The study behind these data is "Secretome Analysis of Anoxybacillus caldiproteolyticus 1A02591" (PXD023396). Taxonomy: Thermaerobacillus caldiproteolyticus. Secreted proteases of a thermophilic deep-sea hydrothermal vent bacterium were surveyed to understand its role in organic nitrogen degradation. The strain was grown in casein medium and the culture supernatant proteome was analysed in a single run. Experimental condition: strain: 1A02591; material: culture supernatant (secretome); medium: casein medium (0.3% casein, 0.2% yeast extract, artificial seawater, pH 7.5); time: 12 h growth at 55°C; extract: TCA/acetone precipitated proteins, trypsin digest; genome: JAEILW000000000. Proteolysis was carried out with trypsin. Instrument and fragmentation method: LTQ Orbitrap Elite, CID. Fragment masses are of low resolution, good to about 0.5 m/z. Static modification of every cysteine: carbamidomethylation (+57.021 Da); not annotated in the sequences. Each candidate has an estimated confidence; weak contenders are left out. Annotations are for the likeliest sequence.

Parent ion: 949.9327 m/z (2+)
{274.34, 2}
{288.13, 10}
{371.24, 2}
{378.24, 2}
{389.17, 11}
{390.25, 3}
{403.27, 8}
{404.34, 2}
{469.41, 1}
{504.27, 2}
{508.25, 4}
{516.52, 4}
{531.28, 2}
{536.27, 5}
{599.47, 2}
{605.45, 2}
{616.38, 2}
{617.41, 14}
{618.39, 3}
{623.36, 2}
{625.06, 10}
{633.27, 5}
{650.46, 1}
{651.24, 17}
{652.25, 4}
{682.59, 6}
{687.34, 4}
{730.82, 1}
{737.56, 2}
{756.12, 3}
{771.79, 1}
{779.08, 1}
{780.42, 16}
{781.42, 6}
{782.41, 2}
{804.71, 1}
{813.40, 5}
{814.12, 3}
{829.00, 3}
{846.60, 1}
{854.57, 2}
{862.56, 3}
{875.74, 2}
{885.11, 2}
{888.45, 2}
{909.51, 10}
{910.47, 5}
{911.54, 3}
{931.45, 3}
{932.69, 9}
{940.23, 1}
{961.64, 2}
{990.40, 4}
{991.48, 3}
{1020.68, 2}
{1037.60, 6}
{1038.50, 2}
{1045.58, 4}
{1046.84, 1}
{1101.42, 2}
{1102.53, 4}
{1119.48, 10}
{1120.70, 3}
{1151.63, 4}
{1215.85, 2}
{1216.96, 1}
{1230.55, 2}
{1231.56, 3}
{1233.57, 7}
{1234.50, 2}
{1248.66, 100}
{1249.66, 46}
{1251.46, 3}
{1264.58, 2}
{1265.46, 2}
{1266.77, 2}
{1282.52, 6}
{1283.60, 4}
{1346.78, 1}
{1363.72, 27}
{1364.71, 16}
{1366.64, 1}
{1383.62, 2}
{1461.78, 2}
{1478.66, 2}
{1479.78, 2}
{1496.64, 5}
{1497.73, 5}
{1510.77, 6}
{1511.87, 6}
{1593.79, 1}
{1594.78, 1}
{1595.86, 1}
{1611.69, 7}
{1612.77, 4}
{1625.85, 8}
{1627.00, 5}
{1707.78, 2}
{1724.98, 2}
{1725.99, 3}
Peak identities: y2 288.13 | y3 403.27 | y5 617.41 | y6 780.42 | y7 909.51 | y8 1037.60 | y9 1151.63 | y10 1248.66 | y10 2+ 625.06 | y11 1363.72 | y11 2+ 682.59 | y12 1510.77 | y12 2+ 756.12 | y13 1625.85 | y13 2+ 813.40 | b3 389.17 | b4 536.27 | b5 651.24 | b8 990.40 | b9 1119.48 | b10 1282.52 | b11 1383.62 | b12 1496.64 | b13 1611.69 | y10-NH3 1231.56 | b3-H2O 371.24 | b5-H2O 633.27 | b9-NH3 1102.53 | b10-NH3 1265.46 | a4 508.25 | a5 623.36 | b3 isotope 390.25 | y3 isotope 404.34 | y5 isotope 618.39 | b5 isotope 652.25 | y6 isotope 781.42 | y7 isotope 910.47 | b8 isotope 991.48 | y8 isotope 1038.50 | y10 isotope 1249.66 | b10 isotope 1283.60 | y11 isotope 1364.71 | b12 isotope 1497.73 | y12 isotope 1511.87 | b13 isotope 1612.77 | y13 isotope 1627.00
Top candidate: SWDFDPNQEYTLDIR (confidence 99%)
Modifications: none
Calculated monoisotopic mass: 1897.8483 Da
Protein match: Peptidase C-terminal archaeal/bacterial domain-containing protein (HNR31_003092, A0A7V9Z919)
Observed mass: 1897.851 Da
Order not shown by the fragments: S1-W2, I14-R15